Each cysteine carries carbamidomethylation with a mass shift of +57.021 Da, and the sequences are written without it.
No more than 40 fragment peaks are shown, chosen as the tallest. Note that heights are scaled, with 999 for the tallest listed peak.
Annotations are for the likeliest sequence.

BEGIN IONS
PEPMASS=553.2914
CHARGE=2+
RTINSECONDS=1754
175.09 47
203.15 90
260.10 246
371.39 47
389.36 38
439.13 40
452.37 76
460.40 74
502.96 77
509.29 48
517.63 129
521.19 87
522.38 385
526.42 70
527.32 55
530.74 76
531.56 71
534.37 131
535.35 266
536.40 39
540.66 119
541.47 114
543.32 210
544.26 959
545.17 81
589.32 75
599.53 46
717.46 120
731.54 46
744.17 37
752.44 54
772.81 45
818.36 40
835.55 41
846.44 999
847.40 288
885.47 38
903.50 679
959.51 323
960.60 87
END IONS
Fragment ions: 389.36 -> y3; 460.40 -> y4; 731.54 -> y7; 846.44 -> y8; 903.50 -> y9; 452.37 -> y9++; 502.96 -> y10++; 203.15 -> b2; 260.10 -> b3; 717.46 -> b8; 959.51 -> b10; 371.39 -> y3-H2O; 543.32 -> y5-H2O; 885.47 -> y9-H2O; 175.09 -> a2; 818.36 -> a9; 544.26 -> prec-H2O++; 847.40 -> y8 iso1; 960.60 -> b10 iso1
Peptide candidates:
- TTGN[+0.9840]GLTAELK	probable, 95%
Elemental formula: C46H80N12O19 | Monoisotopic mass: 1104.5663 Da | Error: +1.8 ppm | Cleavages seen: 7 of 10 | Neutral mass: 1104.568 Da | Order not shown by the fragments: G5-T7, E9-L10

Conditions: The biological material was derived from Verticillium longisporum. Experimental condition: strain: Vl43; material: culture supernatant (exoproteome); medium: simulated xylem medium; time: 4 days in test medium after 4 days pre-culture. Proteolysis: trypsin. Data were collected with CID fragmentation on LTQ Orbitrap Velos. MS2 resolution: low (0.5 m/z tolerance).